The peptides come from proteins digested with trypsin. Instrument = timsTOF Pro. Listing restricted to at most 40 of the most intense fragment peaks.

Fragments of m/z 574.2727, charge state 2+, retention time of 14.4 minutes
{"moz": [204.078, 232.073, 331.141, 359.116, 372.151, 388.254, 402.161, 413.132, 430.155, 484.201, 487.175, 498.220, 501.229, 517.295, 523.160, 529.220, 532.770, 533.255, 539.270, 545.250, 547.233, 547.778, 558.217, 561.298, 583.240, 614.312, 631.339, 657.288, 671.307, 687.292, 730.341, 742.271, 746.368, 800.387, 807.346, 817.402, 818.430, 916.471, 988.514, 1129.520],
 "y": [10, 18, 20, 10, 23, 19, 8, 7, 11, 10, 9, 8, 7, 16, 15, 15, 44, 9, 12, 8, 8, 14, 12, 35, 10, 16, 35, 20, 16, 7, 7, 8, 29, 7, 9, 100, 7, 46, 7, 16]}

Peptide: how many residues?
10 amino acid residues.

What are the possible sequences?
- C[Carbamidomethyl]AVADNEQIK, firm

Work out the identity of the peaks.
| m/z | ion |
|---|---|
| 388.254 | y3 |
| 517.295 | y4 |
| 631.339 | y5 |
| 746.368 | y6 |
| 817.402 | y7 |
| 916.471 | y8 |
| 232.073 | b2 |
| 331.141 | b3 |
| 614.312 | y5-NH3 |
| 742.271 | b7-H2O |
| 204.078 | a2 |
| 359.116 | int DNE |
| 372.151 | int NEQ |
| 430.155 | int ADNE |
| 487.175 | int DNEQ |

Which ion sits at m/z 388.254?
The ion observed at m/z 388.254 is y3. It represents the last 3 residues (QIK), charge 1+.

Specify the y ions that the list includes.
y3, y4, y5, y6, y7 and y8.

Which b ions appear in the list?
b2 and b3.